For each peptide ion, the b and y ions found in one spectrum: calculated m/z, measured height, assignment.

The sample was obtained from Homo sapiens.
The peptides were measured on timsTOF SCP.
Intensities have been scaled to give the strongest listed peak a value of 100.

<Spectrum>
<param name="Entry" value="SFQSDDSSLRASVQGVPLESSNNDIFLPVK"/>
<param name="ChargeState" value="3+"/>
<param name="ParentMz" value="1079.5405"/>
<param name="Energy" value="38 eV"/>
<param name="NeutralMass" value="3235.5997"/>
<productMz>343.234 450.198 456.318 832.897 967.400 978.525 1089.519 1194.539</productMz>
<h>100 65 89 67 53 80 100 50</h>
<annotation>"y3" "b4" "y4" "b16^2" "b9" "y18^2" "b21^2" "b11"</annotation>
</Spectrum>

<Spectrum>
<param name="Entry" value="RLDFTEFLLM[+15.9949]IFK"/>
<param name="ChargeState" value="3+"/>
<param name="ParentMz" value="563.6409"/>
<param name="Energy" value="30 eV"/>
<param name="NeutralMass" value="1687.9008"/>
<productMz>390.738 532.288 554.301 633.336 667.385 762.378 780.469 909.446 927.537 1135.615</productMz>
<h>100 48 77 52 35 41 55 27 21 30</h>
<annotation>"y6^2" "b4" "y4" "b5" "y5" "b6" "y6" "b7" "y7" "b9"</annotation>
</Spectrum>

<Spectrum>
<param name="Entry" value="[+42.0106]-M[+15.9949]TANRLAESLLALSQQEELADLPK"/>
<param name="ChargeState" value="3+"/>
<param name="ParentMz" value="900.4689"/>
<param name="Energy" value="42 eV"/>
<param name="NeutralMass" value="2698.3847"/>
<productMz>244.166 357.250 472.277 473.227 516.743 521.774 543.314 573.285 629.827 665.345 721.887 777.922 785.440 816.403 914.483 945.446 1032.478 1042.542 1114.565 1145.562 1170.600 1257.632 1329.683 1442.767 1554.837</productMz>
<h>52 74 49 62 100 55 64 78 75 49 53 58 80 45 45 80 29 13 31 15 40 31 52 7 6</h>
<annotation>"y2" "y3" "y4" "b8^2" "b9^2" "y9^2" "y5" "b10^2" "b11^2" "b12^2" "b13^2" "y14^2" "y7" "b7" "y8" "b8" "b9" "y9" "b20^2" "b10" "y10" "y11" "b12" "b13" "y14"</annotation>
</Spectrum>

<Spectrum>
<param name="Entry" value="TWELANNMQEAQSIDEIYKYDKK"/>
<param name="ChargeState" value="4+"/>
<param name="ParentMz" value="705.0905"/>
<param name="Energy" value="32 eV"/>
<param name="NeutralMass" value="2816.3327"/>
<productMz>275.208 288.134 417.177 530.261 553.298 601.298 701.367 715.341 765.396 800.914 829.384 865.436 929.465 957.540 960.424 994.985 1109.028</productMz>
<h>53 30 39 55 37 23 46 53 74 100 48 60 58 15 36 43 22</h>
<annotation>"y2" "b2" "b3" "b4" "y4" "b5" "y11^2" "b6" "y12^2" "y13^2" "b7" "y14^2" "y15^2" "y7" "b8" "y16^2" "y18^2"</annotation>
</Spectrum>

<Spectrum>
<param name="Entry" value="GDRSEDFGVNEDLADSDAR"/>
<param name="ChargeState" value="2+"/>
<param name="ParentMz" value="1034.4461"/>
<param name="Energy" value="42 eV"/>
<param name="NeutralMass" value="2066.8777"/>
<productMz>246.156 448.215 563.242 634.279 660.258 747.363 1261.566 1321.529 1408.634</productMz>
<h>70 98 100 82 85 70 23 52 67</h>
<annotation>"y2" "y4" "y5" "y6" "b6" "y7" "y12" "b12" "y13"</annotation>
</Spectrum>

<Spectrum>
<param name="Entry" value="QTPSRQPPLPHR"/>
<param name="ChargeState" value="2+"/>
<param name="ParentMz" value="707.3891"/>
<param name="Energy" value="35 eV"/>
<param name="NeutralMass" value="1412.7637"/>
<productMz>409.231 570.299 619.367 716.420 844.479</productMz>
<h>84 100 53 66 99</h>
<annotation>"y3" "b5" "y5" "y6" "y7"</annotation>
</Spectrum>

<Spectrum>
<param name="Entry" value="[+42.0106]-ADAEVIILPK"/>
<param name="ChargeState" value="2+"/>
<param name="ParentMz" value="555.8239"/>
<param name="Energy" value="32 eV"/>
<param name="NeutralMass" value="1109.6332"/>
<productMz>229.082 244.166 300.119 357.250 429.162 470.334 528.230 583.418 641.314 682.486 811.529 882.566</productMz>
<h>39 49 100 81 90 46 52 94 31 63 56 18</h>
<annotation>"b2" "y2" "b3" "y3" "b4" "y4" "b5" "y5" "b6" "y6" "y7" "y8"</annotation>
</Spectrum>

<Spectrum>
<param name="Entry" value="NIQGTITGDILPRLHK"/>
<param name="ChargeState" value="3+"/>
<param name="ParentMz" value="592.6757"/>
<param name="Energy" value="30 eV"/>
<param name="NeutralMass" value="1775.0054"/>
<productMz>284.172 356.193 524.817 575.341 631.883 650.410 682.406 710.917 763.494 774.946 876.578 991.605 1048.626 1492.848</productMz>
<h>81 65 91 84 84 68 92 98 29 100 45 48 53 7</h>
<annotation>"y2" "b3" "y9^2" "y10^2" "y11^2" "y5" "y12^2" "y13^2" "y6" "y14^2" "y7" "y8" "y9" "b14"</annotation>
</Spectrum>

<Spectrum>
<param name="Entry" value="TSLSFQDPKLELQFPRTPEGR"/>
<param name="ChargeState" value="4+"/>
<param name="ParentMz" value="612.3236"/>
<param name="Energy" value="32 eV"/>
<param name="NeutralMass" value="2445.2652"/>
<productMz>232.140 389.203 458.236 665.349 721.891 779.357 785.939 834.465 891.979 956.008</productMz>
<h>78 72 65 73 36 46 100 93 67 86</h>
<annotation>"y2" "b4" "y4" "y11^2" "y12^2" "b7" "y13^2" "y14^2" "y15^2" "y16^2"</annotation>
</Spectrum>

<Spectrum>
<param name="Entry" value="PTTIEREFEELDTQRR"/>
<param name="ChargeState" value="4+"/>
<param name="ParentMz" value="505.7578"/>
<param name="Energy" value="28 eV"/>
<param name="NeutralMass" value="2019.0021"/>
<productMz>280.667 394.722 459.244 523.765 597.299 616.793 661.820 675.353</productMz>
<h>33 100 94 82 61 95 91 29</h>
<annotation>"y4^2" "y6^2" "y7^2" "y8^2" "y9^2" "b10^2" "y10^2" "y5"</annotation>
</Spectrum>

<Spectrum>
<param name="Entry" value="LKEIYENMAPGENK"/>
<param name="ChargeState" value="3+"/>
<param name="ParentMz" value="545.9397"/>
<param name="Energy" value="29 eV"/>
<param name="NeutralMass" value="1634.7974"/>
<productMz>445.735 447.220 544.273 615.310 623.810 647.376 761.864 776.419 1152.499</productMz>
<h>68 43 42 53 100 61 50 39 29</h>
<annotation>"b7^2" "y4" "y5" "y6" "b11^2" "b5" "y13^2" "b6" "y10"</annotation>
</Spectrum>